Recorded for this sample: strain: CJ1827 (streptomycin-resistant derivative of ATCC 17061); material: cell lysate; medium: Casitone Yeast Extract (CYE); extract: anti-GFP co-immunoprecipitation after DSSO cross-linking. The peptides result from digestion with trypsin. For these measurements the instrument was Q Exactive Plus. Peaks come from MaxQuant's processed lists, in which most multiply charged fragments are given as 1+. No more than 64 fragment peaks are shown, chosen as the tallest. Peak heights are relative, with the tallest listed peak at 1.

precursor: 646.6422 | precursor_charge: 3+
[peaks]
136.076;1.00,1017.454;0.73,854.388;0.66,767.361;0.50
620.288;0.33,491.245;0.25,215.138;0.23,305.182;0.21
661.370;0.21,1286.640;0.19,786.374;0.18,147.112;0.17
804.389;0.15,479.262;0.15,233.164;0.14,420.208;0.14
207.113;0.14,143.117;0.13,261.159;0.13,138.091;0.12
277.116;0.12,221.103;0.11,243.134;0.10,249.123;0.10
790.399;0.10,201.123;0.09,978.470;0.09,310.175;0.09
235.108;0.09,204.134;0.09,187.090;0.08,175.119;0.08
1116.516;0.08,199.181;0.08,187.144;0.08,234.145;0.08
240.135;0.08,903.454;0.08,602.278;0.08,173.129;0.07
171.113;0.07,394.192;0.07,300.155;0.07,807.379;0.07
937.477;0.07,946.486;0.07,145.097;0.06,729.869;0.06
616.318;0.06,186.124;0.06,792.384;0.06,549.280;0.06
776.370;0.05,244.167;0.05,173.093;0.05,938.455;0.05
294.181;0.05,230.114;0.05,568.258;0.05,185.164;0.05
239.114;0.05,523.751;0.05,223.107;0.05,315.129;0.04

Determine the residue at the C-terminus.
K, that is, lysine.

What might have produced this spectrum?
IFTQSGSTVYSFEADTGK
Assignment confidence: 0.99

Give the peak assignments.
  147.112 y(1)
  204.134 y(2)
  305.182 y(3)
  420.208 y(4)
  491.245 y(5)
  620.288 y(6)
  767.361 y(7)
  854.388 y(8)
  1017.454 y(9)
  1116.516 y(10)
  261.159 b(2)
  186.124 y(2)-18
  602.278 y(6)-18
  804.389 b(8)-18
  903.454 b(9)-18
  233.164 a(2)
  173.129 int(TV-28)
  201.123 int(TV)
  207.113 int(SF-28)
  230.114 int(TQ)
  235.108 int(SF)
  249.123 int(FT)
  277.116 int(FE)
  136.076 immonium Y

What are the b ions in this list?
b2.

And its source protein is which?
Outer membrane protein assembly factor BamB, contains PQQ-like beta-propeller repeat (SAMN05444388_10182, A0A1M6RVF6), residues 192 to 209.

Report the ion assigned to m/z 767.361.
The ion y(7) gives the peak at m/z 767.361; it corresponds to the last 7 residues (FEADTGK), charge 1+.

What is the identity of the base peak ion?
Assignment for m/z 136.076: immonium Y, i.e. the immonium ion of tyrosine.